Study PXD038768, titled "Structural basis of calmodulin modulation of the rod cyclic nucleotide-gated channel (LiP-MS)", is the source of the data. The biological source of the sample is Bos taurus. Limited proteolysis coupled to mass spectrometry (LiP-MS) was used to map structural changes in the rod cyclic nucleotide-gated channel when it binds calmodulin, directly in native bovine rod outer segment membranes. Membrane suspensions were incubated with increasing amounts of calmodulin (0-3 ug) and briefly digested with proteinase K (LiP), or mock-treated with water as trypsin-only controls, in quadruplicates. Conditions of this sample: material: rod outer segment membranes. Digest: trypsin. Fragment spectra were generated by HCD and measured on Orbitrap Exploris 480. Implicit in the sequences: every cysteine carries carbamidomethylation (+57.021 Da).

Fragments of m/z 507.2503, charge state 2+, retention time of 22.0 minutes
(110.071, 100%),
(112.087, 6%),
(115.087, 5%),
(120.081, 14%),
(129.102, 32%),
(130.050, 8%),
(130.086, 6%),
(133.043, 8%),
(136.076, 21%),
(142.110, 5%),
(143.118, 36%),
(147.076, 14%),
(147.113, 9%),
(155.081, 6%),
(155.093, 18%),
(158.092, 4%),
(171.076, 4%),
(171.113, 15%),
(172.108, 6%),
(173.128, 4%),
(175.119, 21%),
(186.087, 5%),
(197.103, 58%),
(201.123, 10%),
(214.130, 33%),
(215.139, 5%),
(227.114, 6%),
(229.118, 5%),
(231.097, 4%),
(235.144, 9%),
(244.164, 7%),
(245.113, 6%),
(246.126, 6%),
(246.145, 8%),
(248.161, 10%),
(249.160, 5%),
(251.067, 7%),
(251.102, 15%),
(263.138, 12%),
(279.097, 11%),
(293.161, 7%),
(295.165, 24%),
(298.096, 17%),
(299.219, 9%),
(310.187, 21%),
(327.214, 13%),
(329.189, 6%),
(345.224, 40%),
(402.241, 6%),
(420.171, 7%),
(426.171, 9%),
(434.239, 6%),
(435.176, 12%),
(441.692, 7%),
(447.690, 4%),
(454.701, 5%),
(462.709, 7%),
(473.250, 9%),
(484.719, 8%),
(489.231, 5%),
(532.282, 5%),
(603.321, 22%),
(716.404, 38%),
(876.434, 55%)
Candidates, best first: {"HCIANVGSR": "confident"}
Chemical formula: C40H68N16O13S
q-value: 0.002
Specificity: one end was not made by the enzyme
Residues whose order the peaks leave open: N5-S8
Annotation: 110.071 immonium H | 112.087 immonium R-NH3 | 133.043 immonium C(cam) | 158.092 y1-NH3+ | 175.119 y1+ | 293.161 y6-H2O++ | 298.096 b2+ | 532.282 y5+ | 603.321 y6+ | 716.404 y7+ | 876.434 y8+